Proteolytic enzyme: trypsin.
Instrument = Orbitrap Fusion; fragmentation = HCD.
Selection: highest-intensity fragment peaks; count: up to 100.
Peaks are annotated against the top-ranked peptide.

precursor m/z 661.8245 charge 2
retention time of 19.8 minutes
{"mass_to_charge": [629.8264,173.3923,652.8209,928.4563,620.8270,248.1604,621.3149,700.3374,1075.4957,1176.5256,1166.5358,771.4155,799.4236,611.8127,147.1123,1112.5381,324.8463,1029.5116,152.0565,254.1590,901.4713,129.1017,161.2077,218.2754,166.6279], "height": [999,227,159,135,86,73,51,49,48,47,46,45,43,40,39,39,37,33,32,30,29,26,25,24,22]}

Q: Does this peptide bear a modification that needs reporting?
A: Yes, as follows: oxidation on M9.

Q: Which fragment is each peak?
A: 129.1017 -> y1-H2O | 147.1123 -> y1 | 248.1604 -> y2 | 254.1590 -> b2 | 629.8264 -> parent-CH4SO 2+ | 652.8209 -> parent-H2O 2+ | 700.3374 -> b6 | 771.4155 -> a7 | 799.4236 -> b7 | 928.4563 -> b8 | 1075.4957 -> b9 | 1112.5381 -> b10-CH4SO | 1166.5358 -> y10 | 1176.5256 -> b10

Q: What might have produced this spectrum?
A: RPGPYEVEM[Oxidation]TK
Confidence: 0.99